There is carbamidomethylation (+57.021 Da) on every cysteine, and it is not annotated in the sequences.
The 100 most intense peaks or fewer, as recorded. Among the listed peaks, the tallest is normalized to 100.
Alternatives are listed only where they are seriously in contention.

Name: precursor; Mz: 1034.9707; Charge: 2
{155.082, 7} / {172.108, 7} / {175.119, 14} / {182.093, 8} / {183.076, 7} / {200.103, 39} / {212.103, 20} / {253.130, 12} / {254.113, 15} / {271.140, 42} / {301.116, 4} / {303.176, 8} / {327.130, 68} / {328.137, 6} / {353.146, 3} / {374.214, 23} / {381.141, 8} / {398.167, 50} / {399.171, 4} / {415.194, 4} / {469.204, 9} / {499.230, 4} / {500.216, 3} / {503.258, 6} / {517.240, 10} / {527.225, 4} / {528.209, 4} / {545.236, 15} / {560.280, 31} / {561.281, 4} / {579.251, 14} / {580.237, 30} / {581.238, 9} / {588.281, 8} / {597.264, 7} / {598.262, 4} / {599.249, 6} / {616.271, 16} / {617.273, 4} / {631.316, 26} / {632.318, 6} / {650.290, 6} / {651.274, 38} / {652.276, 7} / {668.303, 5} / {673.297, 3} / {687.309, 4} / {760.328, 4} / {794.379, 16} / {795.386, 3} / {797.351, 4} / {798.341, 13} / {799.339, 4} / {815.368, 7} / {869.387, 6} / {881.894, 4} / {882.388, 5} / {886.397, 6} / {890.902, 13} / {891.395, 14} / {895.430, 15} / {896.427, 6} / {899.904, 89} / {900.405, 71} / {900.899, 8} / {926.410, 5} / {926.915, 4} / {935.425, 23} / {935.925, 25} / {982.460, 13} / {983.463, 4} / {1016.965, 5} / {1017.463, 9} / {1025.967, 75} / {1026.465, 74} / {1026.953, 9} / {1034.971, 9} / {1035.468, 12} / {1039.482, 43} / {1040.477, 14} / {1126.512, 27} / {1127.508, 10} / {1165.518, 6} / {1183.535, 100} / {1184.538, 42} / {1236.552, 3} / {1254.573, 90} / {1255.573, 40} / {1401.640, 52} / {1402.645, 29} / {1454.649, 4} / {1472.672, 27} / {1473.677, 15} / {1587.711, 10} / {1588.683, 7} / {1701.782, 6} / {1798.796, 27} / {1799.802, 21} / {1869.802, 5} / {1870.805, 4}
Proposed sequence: QAAPNDAFAGSGSTYAGEAQR
Certainty: 0.99
Modifications: none | Calculated mass: 2067.9246 Da | Precursor mass error: +1.1 ppm | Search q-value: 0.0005 | Species: Burkholderia thailandensis | Observed mass: 2067.927 Da
Peak identities: 172.11 (a2) | 175.12 (y1) | 182.09 (b2-H2O) | 183.08 (b2-NH3) | 200.10 (b2) | 212.10 (int PN) | 253.13 (b3-H2O) | 254.11 (b3-NH3) | 271.14 (b3) | 301.12 (int NDA) | 303.18 (y2) | 327.13 (int PND) | 374.21 (y3) | 398.17 (int APND) | 399.17 (int APND isotope) | 503.26 (y4) | 545.24 (int PNDAF) | 560.28 (y5) | 561.28 (y5 isotope) | 579.25 (b6-H2O) | 580.24 (b6-NH3) | 581.24 (b6-NH3 isotope) | 597.26 (b6) | 598.26 (b6 isotope) | 616.27 (int PNDAFA) | 617.27 (int PNDAFA isotope) | 631.32 (y6) | 632.32 (y6 isotope) | 650.29 (b7-H2O) | 651.27 (b7-NH3) | 652.28 (b7-NH3 isotope) | 668.30 (b7) | 794.38 (y7) | 795.39 (y7 isotope) | 797.35 (b8-H2O) | 798.34 (b8-NH3) | 799.34 (b8-NH3 isotope) | 815.37 (b8) | 869.39 (b9-NH3) | 890.90 (y18-H2O 2+) | 895.43 (y8) | 896.43 (y8 isotope) | 899.90 (y18 2+) | 900.41 (y18 2+ isotope) | 900.90 (y18 2+ 2nd isotope) | 935.43 (y19 2+) | 935.93 (y19 2+ isotope) | 982.46 (y9) | 983.46 (y9 isotope) | 1025.97 (precursor-H2O 2+) | 1026.47 (precursor-H2O 2+ isotope) | 1034.97 (precursor 2+) | 1035.47 (precursor 2+ isotope) | 1039.48 (y10) | 1040.48 (y10 isotope) | 1126.51 (y11) | 1127.51 (y11 isotope) | 1165.52 (y12-H2O) | 1183.54 (y12) | 1184.54 (y12 isotope) | 1236.55 (y13-H2O) | 1254.57 (y13) | 1255.57 (y13 isotope) | 1401.64 (y14) | 1402.65 (y14 isotope) | 1472.67 (y15) | 1473.68 (y15 isotope) | 1587.71 (y16) | 1798.80 (y18) | 1799.80 (y18 isotope)

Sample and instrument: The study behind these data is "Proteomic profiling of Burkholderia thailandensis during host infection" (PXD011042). Species listed for the study: Homo sapiens and Burkholderia thailandensis. The study applies BONCAT labelling (azidonorleucine incorporated through an engineered methionyl-tRNA synthetase, then biotin click chemistry and streptavidin enrichment) to Burkholderia thailandensis. It profiles the bacterial proteome during infection of A549 human lung epithelial cells and compares it with bacterial monoculture in LB. Input lysates and enriched eluates were analysed, with three biological replicates per condition for the quantitative comparison. Recorded for this sample: extract: total lysate (input); fraction: gel band 9. The peptides result from digestion with trypsin. Mass spectrometer used: Q Exactive.